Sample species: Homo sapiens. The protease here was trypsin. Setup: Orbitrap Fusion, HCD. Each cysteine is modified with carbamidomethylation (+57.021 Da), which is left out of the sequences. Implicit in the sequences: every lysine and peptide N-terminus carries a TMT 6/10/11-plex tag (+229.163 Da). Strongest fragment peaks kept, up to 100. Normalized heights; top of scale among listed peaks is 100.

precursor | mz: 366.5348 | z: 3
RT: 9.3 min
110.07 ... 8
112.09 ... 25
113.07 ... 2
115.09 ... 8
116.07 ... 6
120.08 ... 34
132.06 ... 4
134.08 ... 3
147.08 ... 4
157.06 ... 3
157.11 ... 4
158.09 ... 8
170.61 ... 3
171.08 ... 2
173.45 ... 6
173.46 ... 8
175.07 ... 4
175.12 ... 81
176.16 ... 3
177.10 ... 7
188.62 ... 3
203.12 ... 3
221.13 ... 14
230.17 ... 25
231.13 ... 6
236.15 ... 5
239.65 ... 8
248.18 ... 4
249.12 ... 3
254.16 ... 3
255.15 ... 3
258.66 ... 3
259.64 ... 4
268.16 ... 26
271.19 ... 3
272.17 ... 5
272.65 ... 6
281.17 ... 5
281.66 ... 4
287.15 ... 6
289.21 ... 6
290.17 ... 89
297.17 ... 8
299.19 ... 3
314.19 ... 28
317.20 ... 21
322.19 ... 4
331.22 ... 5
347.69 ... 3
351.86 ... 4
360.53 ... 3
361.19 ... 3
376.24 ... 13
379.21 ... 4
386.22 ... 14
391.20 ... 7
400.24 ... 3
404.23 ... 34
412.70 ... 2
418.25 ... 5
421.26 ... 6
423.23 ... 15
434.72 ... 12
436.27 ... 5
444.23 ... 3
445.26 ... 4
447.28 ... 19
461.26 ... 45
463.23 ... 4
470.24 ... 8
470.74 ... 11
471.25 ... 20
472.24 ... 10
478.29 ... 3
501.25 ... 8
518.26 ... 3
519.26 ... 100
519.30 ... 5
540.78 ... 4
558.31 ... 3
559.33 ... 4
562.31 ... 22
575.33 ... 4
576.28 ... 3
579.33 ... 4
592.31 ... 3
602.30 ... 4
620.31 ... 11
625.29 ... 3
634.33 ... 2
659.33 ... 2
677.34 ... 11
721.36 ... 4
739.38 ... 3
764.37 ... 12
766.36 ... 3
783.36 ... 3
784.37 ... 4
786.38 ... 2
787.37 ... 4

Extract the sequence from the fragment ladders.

Precursor record: m/z 366.5348 | charge 3+ | neutral mass 1096.583 Da.

y ladder, starting at 19.018 for water plus a proton, read from the C-terminus:
y1 175.12: +156.10 = R
y2 331.22: +156.10 = R
y3 478.29: +147.07 = F
y4 579.33: +101.04 = T
From the end of the y ladder to the whole peptide (MH+): 518.26 = a stretch that the mass alone does not identify

Reading the b ions from the N-terminus, with a proton (1.007) as the start:
b1 317.20: +316.19 = S with the terminal +229.16
b2 404.23: +87.03 = S
b3 519.26: +115.03 = D
b4 620.31: +101.05 = T
Interval from the last b ion to the full peptide (MH+ less H2O): 459.27 = a stretch that the mass alone does not identify

The matched sequence, SSDTFRR, has a theoretical mass of 1096.583 Da.

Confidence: 99%
Explained peaks:
Imm-R-17 112.09
Imm-F 120.08
y1-18 157.11
y1-17 158.09
y1 175.12
internal TF-28 221.13
cleaved tag 230.17
y3-17^2 231.13
y3^2 239.65
internal TF 249.12
y4-18^2 281.17
y4-17^2 281.66
a1 289.21
y4^2 290.17
y2-17 314.19
b1 317.20
y2 331.22
y5^2 347.69
p-18^3 360.53
a2 376.24
b2-18 386.22
y6^2 391.20
b2 404.23
y3-17 461.26
y3 478.29
b3-18 501.25
b3 519.26
y4-17 562.31
y4 579.33
a4 592.31
b4-18 602.30
b4 620.31
y5-17 677.34
y6-17 764.37